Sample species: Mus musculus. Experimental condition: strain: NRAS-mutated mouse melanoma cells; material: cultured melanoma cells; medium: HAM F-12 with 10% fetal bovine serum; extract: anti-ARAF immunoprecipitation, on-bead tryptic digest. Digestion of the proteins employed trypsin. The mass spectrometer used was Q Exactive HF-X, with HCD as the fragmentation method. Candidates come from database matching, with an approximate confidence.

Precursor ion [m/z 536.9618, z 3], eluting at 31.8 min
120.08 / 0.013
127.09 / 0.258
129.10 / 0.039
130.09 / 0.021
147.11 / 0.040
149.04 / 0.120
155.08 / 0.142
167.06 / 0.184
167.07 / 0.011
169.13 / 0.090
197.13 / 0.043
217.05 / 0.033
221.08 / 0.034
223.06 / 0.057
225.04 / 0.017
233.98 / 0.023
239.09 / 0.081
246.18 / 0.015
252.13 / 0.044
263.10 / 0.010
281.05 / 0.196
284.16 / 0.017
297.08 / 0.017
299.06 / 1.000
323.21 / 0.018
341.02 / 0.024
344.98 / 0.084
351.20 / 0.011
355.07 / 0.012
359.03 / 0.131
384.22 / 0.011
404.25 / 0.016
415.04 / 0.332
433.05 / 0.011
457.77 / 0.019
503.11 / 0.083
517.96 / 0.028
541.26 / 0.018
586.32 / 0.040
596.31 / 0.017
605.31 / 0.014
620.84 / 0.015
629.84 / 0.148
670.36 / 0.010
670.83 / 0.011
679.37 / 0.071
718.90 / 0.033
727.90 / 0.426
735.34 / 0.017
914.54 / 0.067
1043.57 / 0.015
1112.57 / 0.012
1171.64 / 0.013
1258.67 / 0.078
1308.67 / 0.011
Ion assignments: y1+ +K = 147.11; y2+ +V = 246.18; y4+ +GT = 404.25; y9+ = 914.54; y9++ = 457.77; y12+ +GAE = 1171.64; y12++ = 586.32; y13+ +S = 1258.67; y13++ = 629.84; y14++ +V = 679.37; y15++ +P = 727.90; y16+++ +P = 517.96; b2+ +GP = 155.08; b3+ +P = 252.13; b4+ +V = 351.20; y1-H2O+ = 129.10; y1-NH3+ = 130.09; y13-H2O++ = 620.84; y14-H2O++ = 670.36; y15-H2O++ = 718.90; a2+ = 127.09; a4+ = 323.21; internal-PVS = 284.16; internal-PVSGAE = 541.26
Call: GPPVSGAEPSRAVGTVK [0.99]
Precursor mass error: +0.3 ppm | Intensity explained: 37% | Protein match: Serine/threonine-protein kinase A-Raf (Araf, P04627) | Measured neutral mass: 1607.864 Da | Residues the ladder does not order: G6-E8, P9-V13, G14-T15